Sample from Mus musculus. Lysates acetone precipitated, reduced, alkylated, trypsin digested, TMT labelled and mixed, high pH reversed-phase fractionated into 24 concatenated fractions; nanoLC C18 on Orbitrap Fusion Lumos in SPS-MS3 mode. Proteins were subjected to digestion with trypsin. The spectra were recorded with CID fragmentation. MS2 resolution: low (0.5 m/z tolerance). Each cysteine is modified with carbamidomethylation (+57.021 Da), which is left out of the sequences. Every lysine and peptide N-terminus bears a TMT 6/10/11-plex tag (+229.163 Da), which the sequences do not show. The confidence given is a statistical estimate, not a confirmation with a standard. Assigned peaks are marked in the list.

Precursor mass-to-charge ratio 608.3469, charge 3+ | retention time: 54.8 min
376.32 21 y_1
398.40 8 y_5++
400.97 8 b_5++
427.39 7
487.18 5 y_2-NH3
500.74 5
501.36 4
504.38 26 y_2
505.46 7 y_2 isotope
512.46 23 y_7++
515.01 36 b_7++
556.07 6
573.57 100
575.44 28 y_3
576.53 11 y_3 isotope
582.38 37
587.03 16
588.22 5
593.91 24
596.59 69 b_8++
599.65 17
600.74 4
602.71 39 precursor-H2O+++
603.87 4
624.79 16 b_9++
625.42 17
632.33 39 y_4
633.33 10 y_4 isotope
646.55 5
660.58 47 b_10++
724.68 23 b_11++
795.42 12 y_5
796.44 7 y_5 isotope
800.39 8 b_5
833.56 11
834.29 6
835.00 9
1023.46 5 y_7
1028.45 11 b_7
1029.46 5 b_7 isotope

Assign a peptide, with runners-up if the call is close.
RAEITPMYGAQK
Certainty: almost certain

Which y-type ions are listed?
y1, y2, y3, y4, y5 and y7.

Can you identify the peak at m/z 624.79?
The peak at m/z 624.79 is the ion b_9++, which here means the first 9 residues (RAEITPMYG), charge 2+.